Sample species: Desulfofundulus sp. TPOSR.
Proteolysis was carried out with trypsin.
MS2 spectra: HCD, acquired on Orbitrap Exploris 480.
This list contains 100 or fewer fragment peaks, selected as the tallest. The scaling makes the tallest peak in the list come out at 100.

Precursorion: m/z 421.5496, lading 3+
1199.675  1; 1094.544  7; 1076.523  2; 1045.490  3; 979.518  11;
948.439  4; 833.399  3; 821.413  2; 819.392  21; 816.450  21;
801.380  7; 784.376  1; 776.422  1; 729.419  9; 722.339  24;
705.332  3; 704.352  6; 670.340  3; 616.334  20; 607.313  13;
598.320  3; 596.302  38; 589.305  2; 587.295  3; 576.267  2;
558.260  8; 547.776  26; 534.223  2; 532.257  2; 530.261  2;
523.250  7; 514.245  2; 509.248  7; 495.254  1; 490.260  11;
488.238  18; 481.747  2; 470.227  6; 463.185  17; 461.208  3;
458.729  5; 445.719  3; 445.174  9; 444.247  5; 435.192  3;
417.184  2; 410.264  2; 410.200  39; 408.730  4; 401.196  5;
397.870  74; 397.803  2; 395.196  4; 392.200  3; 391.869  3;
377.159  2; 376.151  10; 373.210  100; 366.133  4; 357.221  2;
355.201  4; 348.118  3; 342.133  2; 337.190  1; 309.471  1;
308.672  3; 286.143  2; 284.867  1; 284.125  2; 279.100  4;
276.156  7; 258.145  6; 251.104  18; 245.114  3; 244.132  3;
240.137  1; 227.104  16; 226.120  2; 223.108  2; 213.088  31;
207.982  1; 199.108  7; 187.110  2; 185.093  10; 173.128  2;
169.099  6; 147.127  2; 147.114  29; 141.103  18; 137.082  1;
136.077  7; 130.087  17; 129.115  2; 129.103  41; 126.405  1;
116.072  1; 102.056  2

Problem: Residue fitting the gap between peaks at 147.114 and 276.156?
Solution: A residue mass of 129.043, that of glutamate (E), matches the observed gap of 129.042.

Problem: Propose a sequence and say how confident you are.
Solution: {"APDYSIKDPEK": "near certain, 99%"}

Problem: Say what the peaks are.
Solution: Imm-E = 102.056, y1-H2O = 129.103, y1-NH3 = 130.087, Imm-Y = 136.077, Imm-Y iso1 = 137.082, a2 = 141.103, y1 = 147.114, b2 = 169.099, int PD-CO = 185.093, y3^2+ = 187.110, int PE-CO = 199.108, int PD = 213.088, int YS-CO = 223.108, int PE = 227.104, int KD = 244.132, int YS = 251.104, y2-H2O = 258.145, y2 = 276.156, int DY = 279.100, b3 = 284.125, y5^2+ = 308.672, int DPE = 342.133, y3-H2O = 355.201, int DYS = 366.133, y3 = 373.210, int PDY = 376.151, y10^3+ = 397.870, y7^2+ = 408.730, int SIKD = 444.247, b8^2+ = 445.719, int PDYS = 463.185, y4-H2O = 470.227, y8-NH3^2+ = 481.747, y4 = 488.238, y8^2+ = 490.260, b5 = 534.223, y9^2+ = 547.776, int PDYSI = 576.267, y10-H2O^2+ = 587.295, y10^2+ = 596.302, y5-H2O = 598.320, y5 = 616.334, y6 = 729.419, y7 = 816.450, y8 = 979.518, y9-H2O = 1076.523, y9 = 1094.544